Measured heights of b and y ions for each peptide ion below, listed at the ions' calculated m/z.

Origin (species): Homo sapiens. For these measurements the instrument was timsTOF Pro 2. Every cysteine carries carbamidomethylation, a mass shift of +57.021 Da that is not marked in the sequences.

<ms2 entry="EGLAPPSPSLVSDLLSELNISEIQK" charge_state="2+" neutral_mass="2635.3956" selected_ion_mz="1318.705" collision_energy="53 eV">
<moz>1160.62 1135.60 949.50 944.54 652.33 517.30 275.17</moz>
<height>5791 9297 6841 4912 4036 9473 10000</height>
<annotation>"y10" "b12" "b10" "y8" "b7" "y4" "y2"</annotation>
</ms2>

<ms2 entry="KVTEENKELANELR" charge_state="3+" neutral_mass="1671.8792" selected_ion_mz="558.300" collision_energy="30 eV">
<moz>1344.68 1215.63 1086.59 972.55 958.48 844.45 829.44 772.90 723.37 715.41 701.35 693.35 672.84 608.32 602.33 587.30 571.81 543.80 536.29 531.29 486.78 479.75 458.26 417.25 415.22 358.21 329.22 301.67 288.20 228.17</moz>
<height>312 1152 3801 1714 312 10000 2493 2056 4111 7446 1152 1246 3333 2180 6821 1838 810 1526 1401 7163 1931 1869 1371 6978 872 1620 1309 2742 3738 1963</height>
<annotation>"y11" "y10" "y9" "y8" "b8" "y7" "b7" "y13²⁺" "y12²⁺" "y6" "b6" "b12²⁺" "y11²⁺" "y10²⁺" "y5" "b5" "b10²⁺" "y9²⁺" "b9²⁺" "y4" "y8²⁺" "b8²⁺" "b4" "y3" "b7²⁺" "y6²⁺" "b3" "y5²⁺" "y2" "b2"</annotation>
</ms2>

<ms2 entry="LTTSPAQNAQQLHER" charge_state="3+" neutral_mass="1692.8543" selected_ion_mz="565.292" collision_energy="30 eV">
<moz>1291.65 1194.60 1123.56 995.50 881.46 810.42 790.89 760.38 740.37 689.84 682.36 646.33 597.80 562.28 554.30 500.27 498.25 441.23 441.22 405.71 341.69 304.16</moz>
<height>482 439 2280 3992 1009 5703 570 2236 965 3596 2192 5615 4604 2632 2150 2500 3948 2852 10000 3420 2500 2280</height>
<annotation>"y11" "y10" "y9" "y8" "y7" "y6" "y14²⁺" "b14²⁺" "y13²⁺" "y12²⁺" "y5" "y11²⁺" "y10²⁺" "y9²⁺" "y4" "b5" "y8²⁺" "y7²⁺" "y3" "y6²⁺" "y5²⁺" "y2"</annotation>
</ms2>

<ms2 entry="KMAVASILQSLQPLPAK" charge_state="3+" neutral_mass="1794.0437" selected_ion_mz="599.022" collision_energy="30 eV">
<moz>1367.77 1294.77 1029.58 981.57 942.54 853.51 814.49 766.48 701.40 683.41 653.40 635.86 604.37 588.32 525.34 515.29 501.29 428.29 351.20 331.18 315.20</moz>
<height>1611 671 1879 1744 2617 3223 2617 1611 2820 2617 3020 3154 739 3088 10000 2281 1744 1946 4229 1879 7114</height>
<annotation>"b13" "y12" "b10" "y9" "b9" "y8" "b8" "y7" "b7" "y13²⁺" "y6" "b12²⁺" "y11²⁺" "b6" "y5" "b10²⁺" "b5" "y4" "b7²⁺" "b3" "y3"</annotation>
</ms2>

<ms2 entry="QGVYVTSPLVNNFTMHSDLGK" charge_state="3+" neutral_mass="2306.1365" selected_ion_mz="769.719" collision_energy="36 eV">
<moz>1475.73 1263.58 1012.00 888.42 880.94 787.38 786.90 547.29 519.28 448.22 432.25 285.16</moz>
<height>10000 7817 1818 1818 7090 6182 4182 1818 7817 4363 6909 9819</height>
<annotation>"y13" "y11" "y18²⁺" "y8" "y16²⁺" "y7" "y14²⁺" "b5" "y5" "b4" "y4" "b3"</annotation>
</ms2>

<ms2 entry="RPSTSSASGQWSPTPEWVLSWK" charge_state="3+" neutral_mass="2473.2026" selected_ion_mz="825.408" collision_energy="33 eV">
<moz>1656.76 1515.76 1430.67 1329.68 1242.65 1232.57 1164.56 1145.53 1044.55 959.45 921.92 831.40 774.37 715.84 687.34 665.35 632.38 621.83 616.79 616.30 573.27 533.31 529.27 522.78 480.23 442.24 420.22 387.69</moz>
<height>974 2035 2035 1947 7168 3982 2389 4160 1947 3186 5132 5308 5400 6284 3628 1947 4514 8408 10000 2478 5928 6904 974 7788 1858 2212 3452 3982</height>
<annotation>"b16" "y12" "b14" "y11" "y10" "b12" "b21²⁺" "b11" "y8" "b10" "b17²⁺" "b9" "b8" "b14²⁺" "b7" "y11²⁺" "y5" "y10²⁺" "b12²⁺" "b6" "b11²⁺" "y4" "b5" "y8²⁺" "b10²⁺" "b4" "y3" "b8²⁺"</annotation>
</ms2>

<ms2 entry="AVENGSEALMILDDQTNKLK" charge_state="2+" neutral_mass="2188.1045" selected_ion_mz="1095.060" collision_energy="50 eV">
<moz>1502.82 1431.79 1318.70 1228.62 1187.66 1115.54 1074.58 1002.46 961.49 871.42 846.47 758.33 731.44 603.38 502.33 471.22</moz>
<height>1594 1449 4204 5508 1449 1884 1594 7100 8843 1449 7681 1740 3623 8262 10000 5942</height>
<annotation>"y13" "y12" "y11" "b12" "y10" "b11" "y9" "b10" "y8" "b9" "y7" "b8" "y6" "y5" "y4" "b5"</annotation>
</ms2>

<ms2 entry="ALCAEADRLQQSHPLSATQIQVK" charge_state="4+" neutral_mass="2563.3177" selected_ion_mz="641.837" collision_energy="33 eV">
<moz>1480.70 1221.69 1084.64 1010.55 1000.49 874.50 839.47 787.47 716.43 616.28 615.38 542.82 487.32 374.24</moz>
<height>1149 2413 2874 10000 1265 4827 3103 3794 2299 4712 6782 8389 9194 4138</height>
<annotation>"b13" "y11" "y10" "y18²⁺" "b9" "y8" "y15²⁺" "y7" "y6" "b6" "y5" "y10²⁺" "y4" "y3"</annotation>
</ms2>